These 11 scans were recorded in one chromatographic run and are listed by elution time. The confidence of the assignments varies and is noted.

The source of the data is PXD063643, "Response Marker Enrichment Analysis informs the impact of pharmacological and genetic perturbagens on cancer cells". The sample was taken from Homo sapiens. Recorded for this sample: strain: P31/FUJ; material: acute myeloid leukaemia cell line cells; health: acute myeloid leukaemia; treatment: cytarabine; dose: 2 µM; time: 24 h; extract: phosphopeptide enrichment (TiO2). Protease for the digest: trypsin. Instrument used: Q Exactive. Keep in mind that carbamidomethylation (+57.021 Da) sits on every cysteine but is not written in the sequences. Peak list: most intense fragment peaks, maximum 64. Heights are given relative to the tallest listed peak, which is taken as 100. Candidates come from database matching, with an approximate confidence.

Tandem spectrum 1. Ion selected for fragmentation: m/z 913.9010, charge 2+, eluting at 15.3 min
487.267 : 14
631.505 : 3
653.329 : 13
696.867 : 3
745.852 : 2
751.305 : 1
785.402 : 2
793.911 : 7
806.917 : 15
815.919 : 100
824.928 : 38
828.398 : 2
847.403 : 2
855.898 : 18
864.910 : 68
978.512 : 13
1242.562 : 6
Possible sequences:
1. THTTALAGRS(ph)PS(ph)PASGR, 50%
2. anything else, 50%
Peak labels: 487.27: y5 | 751.31: y7 | 653.33: y7-H3PO4 | 745.85: y15-H3PO4 2+ | 978.51: b10-H3PO4 | 1242.56: b12-H3PO4 | 864.91: parent-H3PO4 2+

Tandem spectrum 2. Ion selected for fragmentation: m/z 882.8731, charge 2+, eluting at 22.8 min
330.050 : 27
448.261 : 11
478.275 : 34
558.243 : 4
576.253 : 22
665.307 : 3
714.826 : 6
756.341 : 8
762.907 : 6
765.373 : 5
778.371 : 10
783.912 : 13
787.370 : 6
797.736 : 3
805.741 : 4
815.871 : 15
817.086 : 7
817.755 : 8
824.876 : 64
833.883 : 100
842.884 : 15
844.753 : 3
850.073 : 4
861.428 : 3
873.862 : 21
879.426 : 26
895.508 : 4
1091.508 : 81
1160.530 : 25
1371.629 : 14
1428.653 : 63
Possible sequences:
1. HTGPNS(ph)PDTANDGFVR, 90%
Peak labels: 478.28: y4 | 778.37: y7 | 879.43: y8 | 1091.51: y10 | 861.43: y8-H2O | 1160.53: y11-H3PO4 | 1371.63: y13-H3PO4 | 1428.65: y14-H3PO4 | 714.83: y14-H3PO4 2+ | 576.25: b6-H3PO4 | 833.88: parent-H3PO4 2+ | 873.86: parent-H2O 2+

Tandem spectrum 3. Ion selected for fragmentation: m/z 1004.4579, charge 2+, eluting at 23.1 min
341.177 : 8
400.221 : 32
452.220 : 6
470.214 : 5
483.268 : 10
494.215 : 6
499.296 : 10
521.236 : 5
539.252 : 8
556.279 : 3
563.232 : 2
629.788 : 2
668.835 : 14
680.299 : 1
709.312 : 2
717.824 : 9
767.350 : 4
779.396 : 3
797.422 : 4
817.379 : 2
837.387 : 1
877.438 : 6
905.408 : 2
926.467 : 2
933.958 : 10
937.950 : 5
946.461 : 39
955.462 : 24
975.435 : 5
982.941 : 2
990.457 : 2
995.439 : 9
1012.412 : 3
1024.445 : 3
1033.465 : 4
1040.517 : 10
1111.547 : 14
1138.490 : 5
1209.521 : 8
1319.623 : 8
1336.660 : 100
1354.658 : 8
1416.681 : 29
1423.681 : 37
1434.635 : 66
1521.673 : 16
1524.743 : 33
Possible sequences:
1. QGSITSPQANEQSVT(ph)PQR, 98%
Peak labels: 767.35: y6 | 1024.45: y8 | 1138.49: y9 | 1209.52: y10 | 1434.64: y12 | 717.82: y12 2+ | 1521.67: y13 | 483.27: y4-H3PO4 | 563.23: y4-H2O | 797.42: y7-H3PO4 | 926.47: y8-H3PO4 | 1040.52: y9-H3PO4 | 1111.55: y10-H3PO4 | 1336.66: y12-H3PO4 | 668.84: y12-H3PO4 2+ | 709.31: y12-NH3 2+ | 1423.68: y13-H3PO4 | 1524.74: y14-H3PO4 | 556.28: b6-H2O | 955.46: parent-H3PO4 2+

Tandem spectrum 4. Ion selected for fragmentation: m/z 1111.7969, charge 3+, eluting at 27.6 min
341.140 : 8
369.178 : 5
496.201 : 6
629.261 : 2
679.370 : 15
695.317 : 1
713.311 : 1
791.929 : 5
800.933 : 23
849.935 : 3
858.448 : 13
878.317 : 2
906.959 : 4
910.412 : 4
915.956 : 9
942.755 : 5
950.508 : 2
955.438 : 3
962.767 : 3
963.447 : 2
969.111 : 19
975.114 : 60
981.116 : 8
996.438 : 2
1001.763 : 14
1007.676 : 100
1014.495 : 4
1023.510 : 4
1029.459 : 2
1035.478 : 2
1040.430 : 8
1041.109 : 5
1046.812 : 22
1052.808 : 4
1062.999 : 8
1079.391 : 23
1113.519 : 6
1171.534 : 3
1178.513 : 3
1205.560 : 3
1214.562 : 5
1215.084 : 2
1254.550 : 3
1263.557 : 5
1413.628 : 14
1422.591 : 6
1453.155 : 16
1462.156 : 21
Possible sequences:
1. S(ph)QPPGEDS(ph)DTDVDDDSRPPGRPAEVHLER, 30%
2. S(ph)QPPGEDSDT(ph)DVDDDSRPPGRPAEVHLER, 20%
3. SQPPGEDS(ph)DT(ph)DVDDDSRPPGRPAEVHLER, 5%
4. anything else, 45%
Peak labels (best match): 950.51: y8 | 679.37: y12 2+ | 800.93: y14 2+ | 858.45: y15 2+ | 915.96: y16 2+ | 1422.59: y25 2+ | 791.93: y14-H2O 2+ | 849.94: y15-NH3 2+ | 906.96: y16-H2O 2+ | 1014.50: y18-NH3 2+ | 1263.56: y22-NH3 2+ | 1413.63: y25-H2O 2+ | 1462.16: y26-H2O 2+ | 496.20: internal PPGED

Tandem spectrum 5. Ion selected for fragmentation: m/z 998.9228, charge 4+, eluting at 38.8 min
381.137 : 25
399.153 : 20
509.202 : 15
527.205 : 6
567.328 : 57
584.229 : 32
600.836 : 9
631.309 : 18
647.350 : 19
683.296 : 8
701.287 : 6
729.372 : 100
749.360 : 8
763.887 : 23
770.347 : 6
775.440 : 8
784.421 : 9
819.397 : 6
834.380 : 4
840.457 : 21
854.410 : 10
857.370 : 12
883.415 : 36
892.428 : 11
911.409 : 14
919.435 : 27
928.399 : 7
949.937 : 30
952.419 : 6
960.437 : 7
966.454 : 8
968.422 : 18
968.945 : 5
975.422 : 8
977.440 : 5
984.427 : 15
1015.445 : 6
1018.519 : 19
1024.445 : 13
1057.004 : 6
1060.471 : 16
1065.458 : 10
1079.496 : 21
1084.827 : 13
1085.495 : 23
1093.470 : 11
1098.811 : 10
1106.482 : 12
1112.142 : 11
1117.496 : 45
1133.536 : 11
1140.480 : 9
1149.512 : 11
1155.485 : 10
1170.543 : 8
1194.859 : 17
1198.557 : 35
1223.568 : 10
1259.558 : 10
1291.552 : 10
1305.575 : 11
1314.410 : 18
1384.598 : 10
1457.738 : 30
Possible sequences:
1. EGETQGVAFEHESPADFQNS(ph)QS(ph)PVQDQDKSQLSGR, 55%
2. EGETQGVAFEHES(ph)PADFQNSQS(ph)PVQDQDKSQLSGR, 30%
3. anything else, 15%
Peak labels (best match): 647.35: y6 | 775.44: y7 | 1018.52: y9 | 1133.54: y10 | 631.31: y11 2+ | 1457.74: y13 | 729.37: y13 2+ | 701.29: b13 2+ | 763.89: y14-H3PO4 2+ | 911.41: y16-H3PO4 2+ | 968.42: y17-H3PO4 2+ | 399.15: b4-H2O | 527.21: b5-H2O | 584.23: b6-H2O | 683.30: b7-H2O

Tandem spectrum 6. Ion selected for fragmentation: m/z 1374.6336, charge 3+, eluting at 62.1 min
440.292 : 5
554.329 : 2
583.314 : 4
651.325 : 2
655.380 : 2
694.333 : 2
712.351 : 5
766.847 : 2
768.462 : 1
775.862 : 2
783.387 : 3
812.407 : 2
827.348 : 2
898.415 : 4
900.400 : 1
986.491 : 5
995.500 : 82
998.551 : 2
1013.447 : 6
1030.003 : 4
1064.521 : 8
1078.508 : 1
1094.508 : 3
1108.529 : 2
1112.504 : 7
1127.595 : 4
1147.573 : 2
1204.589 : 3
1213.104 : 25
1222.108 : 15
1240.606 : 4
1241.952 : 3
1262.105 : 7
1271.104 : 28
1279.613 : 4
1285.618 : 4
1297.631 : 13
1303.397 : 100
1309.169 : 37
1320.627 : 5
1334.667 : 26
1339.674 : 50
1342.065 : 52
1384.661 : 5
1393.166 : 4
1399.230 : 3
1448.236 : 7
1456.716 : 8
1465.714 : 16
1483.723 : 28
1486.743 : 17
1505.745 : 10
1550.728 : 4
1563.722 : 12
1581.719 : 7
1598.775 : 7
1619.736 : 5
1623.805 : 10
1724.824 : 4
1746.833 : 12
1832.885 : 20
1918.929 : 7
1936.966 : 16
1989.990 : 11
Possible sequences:
1. S(ph)VVSDLEADDVKGSVPLSSS(ph)PPATHFPDETEITNPVPK, 50%
2. SVVS(ph)DLEADDVKGSVPLSSS(ph)PPATHFPDETEITNPVPK, 30%
3. S(ph)VVSDLEADDVKGSVPLS(ph)SSPPATHFPDETEITNPVPK, 5%
Peak labels (best match): 440.29: y4 | 554.33: y5 | 655.38: y6 | 768.46: y7 | 998.55: y9 | 1127.60: y10 | 1339.67: y12 | 1486.74: y13 | 1623.81: y14 | 812.41: y14 2+ | 1989.99: y18 | 995.50: y18 2+ | 1271.10: y23 2+ | 1320.63: y24 2+ | 1456.72: y27 2+ | 1581.72: b15 | 986.49: y18-H2O 2+ | 1030.00: y19-H3PO4 2+ | 1222.11: y23-H3PO4 2+ | 1262.11: y23-H2O 2+ | 583.31: b6-H3PO4 | 712.35: b7-H3PO4 | 783.39: b8-H3PO4 | 898.42: b9-H3PO4 | 1013.45: b10-H3PO4 | 1112.50: b11-H3PO4 | 1240.61: b12-H3PO4 | 1297.63: b13-H3PO4 | 1384.66: b14-H3PO4 | 1483.72: b15-H3PO4 | 651.33: internal PPATHF

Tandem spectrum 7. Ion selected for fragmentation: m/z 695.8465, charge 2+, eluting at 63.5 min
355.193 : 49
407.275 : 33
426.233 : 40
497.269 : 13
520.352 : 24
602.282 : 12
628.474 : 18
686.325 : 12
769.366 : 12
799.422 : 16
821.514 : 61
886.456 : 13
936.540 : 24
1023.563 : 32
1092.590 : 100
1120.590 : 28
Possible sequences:
1. SLS(ph)SDSTLLLFK, 65%
2. S(ph)LSSDSTLLLFK, 30%
Peak labels (best match): 520.35: y4 | 821.51: y7 | 936.54: y8 | 1023.56: y9 | 1092.59: y10-H3PO4 | 886.46: b9-H3PO4

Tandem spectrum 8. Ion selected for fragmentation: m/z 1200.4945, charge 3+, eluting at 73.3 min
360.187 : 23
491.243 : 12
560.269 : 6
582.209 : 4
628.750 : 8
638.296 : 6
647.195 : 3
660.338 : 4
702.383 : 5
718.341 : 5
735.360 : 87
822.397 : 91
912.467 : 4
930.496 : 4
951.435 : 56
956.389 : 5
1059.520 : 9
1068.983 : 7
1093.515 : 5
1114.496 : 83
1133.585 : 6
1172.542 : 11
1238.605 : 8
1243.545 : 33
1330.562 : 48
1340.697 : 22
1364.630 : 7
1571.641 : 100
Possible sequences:
1. EKPSFIDLET(ph)FNAGSDVGS(ph)DSEYESPFMGGAR, 40%
2. EKPSFIDLETFNAGS(ph)DVGS(ph)DSEYESPFMGGAR, 40%
3. anything else, 20%
Peak labels (best match): 491.24: y5 | 638.30: y6 | 735.36: y7 | 822.40: y8 | 951.44: y9 | 1114.50: y10 | 1243.55: y11 | 1330.56: y12 | 702.38: b6 | 930.50: b8 | 1059.52: b9 | 718.34: y7-NH3 | 1571.64: y15-H3PO4 | 912.47: b8-H2O | 560.27: internal PSFID

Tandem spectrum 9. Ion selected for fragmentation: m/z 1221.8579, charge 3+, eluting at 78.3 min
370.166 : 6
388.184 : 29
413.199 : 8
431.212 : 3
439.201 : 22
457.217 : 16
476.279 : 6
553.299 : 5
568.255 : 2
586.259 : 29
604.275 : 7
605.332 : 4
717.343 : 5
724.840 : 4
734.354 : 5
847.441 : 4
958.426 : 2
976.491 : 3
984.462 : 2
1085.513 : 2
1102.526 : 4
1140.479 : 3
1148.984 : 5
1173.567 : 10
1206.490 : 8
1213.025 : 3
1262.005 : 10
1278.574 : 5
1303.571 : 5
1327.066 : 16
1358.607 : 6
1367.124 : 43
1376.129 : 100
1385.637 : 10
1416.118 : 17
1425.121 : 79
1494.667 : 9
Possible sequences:
1. (ac)-MITSELPVLQDS(ph)TNETTAHSDAGS(ph)ELEETEVK, 25%
2. (ac)-MITSELPVLQDSTNETTAHS(ph)DAGS(ph)ELEETEVK, 15%
3. (ac)-MITSELPVLQDSTNETT(ph)AHSDAGS(ph)ELEETEVK, 10%
4. (ac)-MITSELPVLQDST(ph)NETTAHSDAGS(ph)ELEETEVK, 10%
5. anything else, 40%
Peak labels (best match): 476.28: y4 | 734.35: y6 | 847.44: y7 | 976.49: y8 | 388.18: b3 | 604.28: b5 | 717.34: b6 | 1102.53: y10-H3PO4 | 1173.57: y11-H3PO4 | 1148.98: y21-H3PO4 2+ | 1206.49: y22-H3PO4 2+ | 1327.07: y24-H3PO4 2+ | 1425.12: y26-H3PO4 2+ | 457.22: b4-H2O | 586.26: b5-H2O | 431.21: internal ITSE | 553.30: internal PVLQD

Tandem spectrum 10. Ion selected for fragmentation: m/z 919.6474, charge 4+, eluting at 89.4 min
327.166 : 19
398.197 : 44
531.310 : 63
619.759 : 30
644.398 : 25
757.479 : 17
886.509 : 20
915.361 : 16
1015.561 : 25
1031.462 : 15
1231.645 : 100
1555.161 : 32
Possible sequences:
1. ALENGDADEPSFS(ph)DPEDFVDDVSEEELLGDVLK, 30%
2. ALENGDADEPS(ph)FSDPEDFVDDVSEEELLGDVLK, 25%
3. anything else, 45%
Peak labels (best match): 531.31: y5 | 644.40: y6 | 757.48: y7 | 886.51: y8 | 1015.56: y9 | 1231.65: y11 | 915.36: b9

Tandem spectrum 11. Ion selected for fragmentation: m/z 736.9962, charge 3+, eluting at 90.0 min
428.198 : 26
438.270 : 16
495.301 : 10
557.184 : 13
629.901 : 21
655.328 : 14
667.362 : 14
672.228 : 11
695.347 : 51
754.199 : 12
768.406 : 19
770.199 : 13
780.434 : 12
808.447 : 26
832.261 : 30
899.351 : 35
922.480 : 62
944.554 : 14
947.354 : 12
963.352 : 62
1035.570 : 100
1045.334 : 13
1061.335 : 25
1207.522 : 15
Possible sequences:
1. GLGLPGCIPGLLPENS(ph)M(ox)DCI, 90%
Peak labels: 1061.34: y8 | 438.27: b5 | 495.30: b6 | 655.33: b7 | 768.41: b8 | 922.48: b10 | 1035.57: b11 | 963.35: y8-H3PO4 | 428.20: internal LPGC